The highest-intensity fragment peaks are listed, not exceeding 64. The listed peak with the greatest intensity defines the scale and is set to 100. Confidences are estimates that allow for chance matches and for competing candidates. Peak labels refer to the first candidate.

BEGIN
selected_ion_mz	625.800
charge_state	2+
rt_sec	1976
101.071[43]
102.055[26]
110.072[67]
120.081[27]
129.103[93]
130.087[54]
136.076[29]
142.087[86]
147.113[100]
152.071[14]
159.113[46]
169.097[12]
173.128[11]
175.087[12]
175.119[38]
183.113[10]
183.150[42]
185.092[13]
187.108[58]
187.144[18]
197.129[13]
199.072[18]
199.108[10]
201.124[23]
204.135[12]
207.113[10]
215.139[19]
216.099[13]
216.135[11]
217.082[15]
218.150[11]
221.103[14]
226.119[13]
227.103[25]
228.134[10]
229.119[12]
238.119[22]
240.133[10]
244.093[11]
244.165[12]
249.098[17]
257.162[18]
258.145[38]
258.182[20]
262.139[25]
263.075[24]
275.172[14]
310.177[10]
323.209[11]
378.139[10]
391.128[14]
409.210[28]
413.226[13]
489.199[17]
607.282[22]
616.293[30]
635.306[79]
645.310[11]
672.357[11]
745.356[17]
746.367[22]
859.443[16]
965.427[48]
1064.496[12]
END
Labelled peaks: y(1) +K = 147.11; y(2) +D = 262.14; y(3) +F = 409.21; y(5) +PE = 635.31; y(8) +SQD = 965.43; y(9) +V = 1064.50; b(5) = 616.29; y(1)-H2O = 129.10; y(1)-NH3 = 130.09; a(1) = 159.11; a(2) = 258.18; internal DPEF = 489.20; Q immonium = 101.07; E immonium = 102.06; F immonium = 120.08
Candidate: K[Carboxymethyl]VSQDPEFDK
Est. probability: 0.75
Next best: none of these 0.25
Precursor neutral mass: 1249.585 Da

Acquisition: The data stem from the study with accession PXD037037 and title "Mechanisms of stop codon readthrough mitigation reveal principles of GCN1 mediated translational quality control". Species in the dataset: Caenorhabditis elegans and Homo sapiens. Cleaved with trypsin. Tandem mass spectra were obtained on Q Exactive HF by means of HCD fragmentation.